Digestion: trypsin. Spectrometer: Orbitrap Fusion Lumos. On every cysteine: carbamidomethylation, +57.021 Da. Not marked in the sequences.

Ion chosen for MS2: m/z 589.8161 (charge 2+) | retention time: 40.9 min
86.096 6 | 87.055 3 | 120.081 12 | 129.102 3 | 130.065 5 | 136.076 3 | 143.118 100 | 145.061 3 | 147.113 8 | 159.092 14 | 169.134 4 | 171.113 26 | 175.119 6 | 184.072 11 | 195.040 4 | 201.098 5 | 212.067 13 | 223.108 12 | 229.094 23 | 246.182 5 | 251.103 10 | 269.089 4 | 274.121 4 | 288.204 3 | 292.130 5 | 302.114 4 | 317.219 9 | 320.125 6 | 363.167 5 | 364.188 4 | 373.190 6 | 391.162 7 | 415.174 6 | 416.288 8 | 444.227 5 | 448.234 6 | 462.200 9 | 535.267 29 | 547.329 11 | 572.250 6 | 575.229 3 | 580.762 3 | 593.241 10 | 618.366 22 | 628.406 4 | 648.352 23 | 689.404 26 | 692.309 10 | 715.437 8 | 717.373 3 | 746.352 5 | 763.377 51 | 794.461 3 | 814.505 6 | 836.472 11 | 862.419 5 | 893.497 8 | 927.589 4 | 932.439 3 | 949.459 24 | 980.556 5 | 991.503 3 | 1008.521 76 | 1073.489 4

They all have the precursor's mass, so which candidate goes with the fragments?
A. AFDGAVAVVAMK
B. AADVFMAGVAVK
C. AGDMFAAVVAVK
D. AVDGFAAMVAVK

Best fit: D
Ion matches (b and y): 5 for A, 5 for B, 6 for C and 12 for D.

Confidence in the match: confident
Fragment matches:
| m/z | ion |
|---|---|
| 147.113 | y1 |
| 246.182 | y2 |
| 317.219 | y3 |
| 416.288 | y4 |
| 547.329 | y5 |
| 618.366 | y6 |
| 689.404 | y7 |
| 836.472 | y8 |
| 893.497 | y9 |
| 1008.521 | y10 |
| 171.113 | b2 |
| 862.419 | b9 |
| 129.102 | y1-H2O |
| 991.503 | y10-NH3 |
| 143.118 | a2 |
| 274.121 | int(AAM) |
| 320.125 | int(DGF) |
| 373.190 | int(AAMV) |
| 391.162 | int(DGFA) |
| 120.081 | imm(F) |
Apparently also in the isolation window: NNWDLSCLR, charge 2, m/z 589.27; its peaks: y1 175.119, b2 229.094, y2 288.204, b3 415.174, y3 448.234, y4 535.267, y5 648.352, y6 763.377, y7 949.459